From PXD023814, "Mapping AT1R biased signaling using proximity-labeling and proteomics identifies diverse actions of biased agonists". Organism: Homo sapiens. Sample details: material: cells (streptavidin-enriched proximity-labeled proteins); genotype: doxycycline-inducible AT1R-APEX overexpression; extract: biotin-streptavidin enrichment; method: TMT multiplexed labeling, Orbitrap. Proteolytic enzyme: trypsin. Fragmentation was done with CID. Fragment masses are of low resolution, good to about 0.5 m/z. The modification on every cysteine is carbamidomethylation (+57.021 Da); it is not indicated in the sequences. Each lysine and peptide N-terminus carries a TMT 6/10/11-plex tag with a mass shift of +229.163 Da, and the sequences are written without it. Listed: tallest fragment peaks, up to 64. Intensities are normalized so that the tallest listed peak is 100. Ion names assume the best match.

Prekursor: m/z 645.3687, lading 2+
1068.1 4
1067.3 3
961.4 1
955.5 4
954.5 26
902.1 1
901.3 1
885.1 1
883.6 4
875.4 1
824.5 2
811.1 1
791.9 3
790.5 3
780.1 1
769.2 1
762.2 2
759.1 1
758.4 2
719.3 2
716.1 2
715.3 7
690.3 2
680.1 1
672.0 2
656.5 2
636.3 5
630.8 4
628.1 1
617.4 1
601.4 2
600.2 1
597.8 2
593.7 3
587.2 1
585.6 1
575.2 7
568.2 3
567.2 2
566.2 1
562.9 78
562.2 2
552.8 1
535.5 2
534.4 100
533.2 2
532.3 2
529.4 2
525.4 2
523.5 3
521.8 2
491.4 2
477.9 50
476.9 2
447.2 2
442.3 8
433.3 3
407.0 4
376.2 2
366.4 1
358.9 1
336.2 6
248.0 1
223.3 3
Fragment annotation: 223.3: y2, 336.2: y3, 477.9: y5, 575.2: y6, 715.3: b5, 883.6: b7, 954.5: b8, 955.5: b8 M+1
Interpretation: VSLADPAALGF
Certainty: firm, 99%
Theoretical neutral mass: 1288.7230 Da | Precursor error: -0.1 ppm | Backbone bonds with an ion: 5 of 10 | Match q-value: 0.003 | Protein match: Tyrosine-protein phosphatase non-receptor type 13 (PTPN13, Q12923) | Species: Homo sapiens | Neutral mass: 1288.723 Da | Termini: one end was not made by the enzyme